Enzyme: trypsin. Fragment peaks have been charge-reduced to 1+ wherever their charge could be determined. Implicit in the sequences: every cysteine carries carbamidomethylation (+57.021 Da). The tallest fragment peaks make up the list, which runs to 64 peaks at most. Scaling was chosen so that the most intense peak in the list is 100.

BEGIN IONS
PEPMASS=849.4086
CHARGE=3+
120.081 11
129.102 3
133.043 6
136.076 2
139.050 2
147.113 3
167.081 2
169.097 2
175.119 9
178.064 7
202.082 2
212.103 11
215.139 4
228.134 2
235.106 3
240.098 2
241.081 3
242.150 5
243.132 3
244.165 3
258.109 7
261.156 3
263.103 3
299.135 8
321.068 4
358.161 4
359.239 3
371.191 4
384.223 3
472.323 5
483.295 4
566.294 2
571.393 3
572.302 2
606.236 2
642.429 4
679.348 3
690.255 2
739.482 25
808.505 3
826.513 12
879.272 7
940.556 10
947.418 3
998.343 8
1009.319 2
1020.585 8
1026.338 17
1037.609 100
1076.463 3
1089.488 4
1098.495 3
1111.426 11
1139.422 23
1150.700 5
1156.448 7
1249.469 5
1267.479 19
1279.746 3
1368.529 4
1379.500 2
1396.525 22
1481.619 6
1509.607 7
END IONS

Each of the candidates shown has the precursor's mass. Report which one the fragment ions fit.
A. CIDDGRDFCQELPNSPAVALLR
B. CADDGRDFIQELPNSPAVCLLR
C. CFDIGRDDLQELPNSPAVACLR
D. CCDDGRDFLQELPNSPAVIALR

CCDDGRDFLQELPNSPAVIALR, listed as D. A count of matched b and y ions gives 14 for A, 1 for B, 1 for C and 18 for D.

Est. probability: 99%
Marked peaks: 120.081 [imm(F)] | 133.043 [a1+] | 169.097 [int PA] | 175.119 [y1+] | 202.082 [int NS] | 212.103 [int PN] | 215.139 [int EL-CO] | 235.106 [int DF-CO] | 240.098 [int QE-H2O] | 242.150 [int LQ] | 243.132 [int EL] | 258.109 [int QE] | 263.103 [int DF] | 299.135 [int PNS] | 321.068 [b2+] | 359.239 [y3+] | 371.191 [int LQE] | 472.323 [y4+] | 566.294 [int PNSPAV] | 571.393 [y5+] | 642.429 [y6+] | 690.255 [b11-NH3++] | 739.482 [y7+] | 808.505 [y8-H2O+] | 826.513 [y8+] | 879.272 [b7+] | 940.556 [y9+] | 998.343 [a8+] | 1009.319 [b8-NH3+] | 1020.585 [y10-NH3+] | 1026.338 [b8+] | 1037.609 [y10+] | 1111.426 [a9+] | 1139.422 [b9+] | 1150.700 [y11+] | 1249.469 [b10-H2O+] | 1267.479 [b10+] | 1279.746 [y12+] | 1368.529 [a11+] | 1379.500 [b11-NH3+] | 1396.525 [b11+] | 1481.619 [a12+] | 1509.607 [b12+]